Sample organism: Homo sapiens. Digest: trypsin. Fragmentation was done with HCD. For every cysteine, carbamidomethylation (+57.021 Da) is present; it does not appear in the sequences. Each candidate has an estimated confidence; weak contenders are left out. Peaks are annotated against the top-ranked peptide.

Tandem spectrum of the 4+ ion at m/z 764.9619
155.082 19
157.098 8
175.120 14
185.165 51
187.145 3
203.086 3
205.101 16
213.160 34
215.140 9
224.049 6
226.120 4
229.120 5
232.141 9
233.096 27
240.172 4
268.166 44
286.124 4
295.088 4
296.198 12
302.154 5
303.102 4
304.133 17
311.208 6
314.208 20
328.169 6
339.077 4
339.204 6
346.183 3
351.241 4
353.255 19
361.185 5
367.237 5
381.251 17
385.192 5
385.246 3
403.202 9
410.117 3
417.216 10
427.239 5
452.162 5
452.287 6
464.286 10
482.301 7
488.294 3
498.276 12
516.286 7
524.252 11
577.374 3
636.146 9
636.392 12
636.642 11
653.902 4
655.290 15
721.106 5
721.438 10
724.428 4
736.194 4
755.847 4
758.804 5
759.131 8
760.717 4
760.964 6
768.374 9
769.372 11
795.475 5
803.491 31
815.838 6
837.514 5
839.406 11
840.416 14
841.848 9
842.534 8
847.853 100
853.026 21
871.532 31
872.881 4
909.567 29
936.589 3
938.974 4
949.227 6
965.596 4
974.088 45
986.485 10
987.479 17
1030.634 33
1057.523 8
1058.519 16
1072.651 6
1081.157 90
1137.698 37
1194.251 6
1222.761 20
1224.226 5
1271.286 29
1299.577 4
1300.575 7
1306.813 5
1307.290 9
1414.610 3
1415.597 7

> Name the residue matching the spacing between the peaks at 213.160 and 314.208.
The gap comes to 101.048. The residue that fits is threonine (T), residue mass 101.048.

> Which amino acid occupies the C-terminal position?
Arginine [R].

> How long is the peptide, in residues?
Number of residues: 27.

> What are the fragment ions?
{"y1": 175.120, "y13^2": 803.491, "y14^2": 853.026, "y15^2": 909.567, "y16^2": 974.088, "y17^2": 1030.634, "y18^2": 1081.157, "y18^3": 721.106, "y19^2": 1137.698, "y19^3": 758.804, "y21^2": 1222.761, "y22^2": 1271.286, "y22^3": 847.853, "y23^3": 871.532, "b2": 213.160, "b3": 314.208, "b5": 516.286, "y18-17^2": 1072.651, "b3-18": 296.198, "b4-18": 427.239, "b5-18": 498.276, "a2": 185.165, "a5": 488.294, "int PG": 155.082, "int LT-28": 187.145, "int MA": 203.086, "int TM-28": 205.101, "int LT": 215.140, "int APG": 226.120, "int TM": 233.096, "int PGL": 268.166, "int TMA-18": 286.124, "int TMA": 304.133, "int LTM-18": 328.169, "int APGL": 339.204, "int LTM": 346.183, "int PGLI": 381.251, "int GLIT": 385.246, "int LTMA": 417.216, "int PGLIT": 482.301, "y18^3 13C": 721.438}

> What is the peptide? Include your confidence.
1) VLTMAPGLITLEIVPFRVAAYNKKKKR 0.99

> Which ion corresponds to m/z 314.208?
m/z 314.208, ion b3, the first 3 residues (VLT), charge 1+.

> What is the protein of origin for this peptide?
Bifunctional 3'-phosphoadenosine 5'-phosphosulfate synthase 1 (PAPSS1, O43252), residues 545 to 571.

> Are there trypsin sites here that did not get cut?
5, namely after R17, K23, K24, K25 and K26.